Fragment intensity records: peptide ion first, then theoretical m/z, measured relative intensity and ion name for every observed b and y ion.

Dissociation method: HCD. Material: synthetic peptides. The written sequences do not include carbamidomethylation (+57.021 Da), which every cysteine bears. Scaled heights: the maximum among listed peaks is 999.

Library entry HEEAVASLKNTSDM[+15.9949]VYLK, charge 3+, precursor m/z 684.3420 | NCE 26
147.113 500 y1
260.197 500 y2
267.109 749 b2
540.278 250 b10++
566.257 500 b5
607.808 500 y10++
637.294 500 b6
669.364 250 y5
691.831 500 b13++
724.326 500 b7
814.883 500 b15++
837.410 749 b8
871.423 500 y7
892.959 749 y16++
957.480 749 y17++
972.471 500 y8
1086.514 999 y9

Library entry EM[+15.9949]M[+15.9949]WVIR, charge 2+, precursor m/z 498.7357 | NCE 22
175.119 709 y1
277.085 90 b2
288.203 999 y2
360.697 230 y5++
387.271 779 y3
424.121 30 b3
434.214 130 y6++
573.351 629 y4
709.268 30 b5
720.386 519 y5
822.352 20 b6

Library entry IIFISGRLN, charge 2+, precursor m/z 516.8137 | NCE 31
133.061 549 y1
227.175 450 b2
246.145 30 y2
374.244 130 b3
402.246 20 y3
403.730 30 y7++
459.267 110 y4
546.299 500 y5
659.383 310 y6
806.452 999 y7
919.536 70 y8

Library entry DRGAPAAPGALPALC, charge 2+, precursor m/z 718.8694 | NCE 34
179.048 689 y1
272.135 20 b2
292.133 729 y2
320.164 20 b7++
329.157 10 b3
363.170 70 y3
368.690 20 b8++
397.201 170 b9++
400.194 100 b4
432.720 230 b10++
460.222 959 y4
489.262 80 b11++
537.788 80 b12++
568.284 90 b6
573.307 90 y5
639.321 569 b7
736.374 10 b8
793.395 90 b9
798.418 100 y8
864.432 440 b10
977.516 999 b11
1145.606 240 b13
1258.690 100 b14

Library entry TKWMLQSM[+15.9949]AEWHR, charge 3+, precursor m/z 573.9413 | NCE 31
156.593 40 y2++
175.119 440 y1
230.150 799 b2
249.632 100 y3++
312.178 340 y2
349.672 90 y5++
416.229 320 b3
423.190 80 y6++
438.226 40 b7++
466.706 220 y7++
498.257 619 y3
530.735 180 y8++
547.270 200 b4
587.277 440 y9++
611.783 50 b10++
627.300 370 y4
652.797 529 y10++
660.354 210 b5
698.337 719 y5
704.823 40 b11++
745.837 999 y11++
788.412 40 b6
845.372 150 y6
875.444 70 b7
932.404 589 y7
1060.463 270 y8
1173.547 220 y9
1304.587 40 y10

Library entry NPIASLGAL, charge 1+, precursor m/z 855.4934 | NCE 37
132.102 40 y1
212.103 390 b2
260.160 60 y3
325.187 999 b3
396.224 350 b4
483.256 100 b5

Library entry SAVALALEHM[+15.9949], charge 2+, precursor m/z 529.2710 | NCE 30
159.076 480 b2
166.053 30 y1
258.145 809 b3
303.112 519 y2
329.182 460 b4
365.184 80 y6++
432.155 190 y3
442.266 90 b5
450.236 60 y8++
513.303 60 b6
545.239 390 y4
616.276 929 y5
729.360 829 y6
800.397 999 y7
899.466 220 y8

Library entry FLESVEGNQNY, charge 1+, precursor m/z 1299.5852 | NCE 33
182.081 130 y1
261.160 999 b2
296.124 210 y2
390.202 649 b3
424.183 240 y3
477.234 589 b4
538.226 80 y4
576.303 240 b5
595.247 60 y5
705.345 200 b6
724.290 250 y6
762.367 100 b7
823.358 110 y7
876.410 160 b8
1004.468 240 b9

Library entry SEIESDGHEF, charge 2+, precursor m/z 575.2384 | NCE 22
166.086 100 y1
217.082 999 b2
330.166 360 b3
432.188 20 y3
459.209 200 b4
467.201 609 y8++
489.209 90 y4
531.722 30 y9++
546.241 50 b5
604.236 160 y5
661.268 30 b6
691.268 709 y6
820.311 929 y7
855.348 20 b8
933.395 949 y8
1062.438 20 y9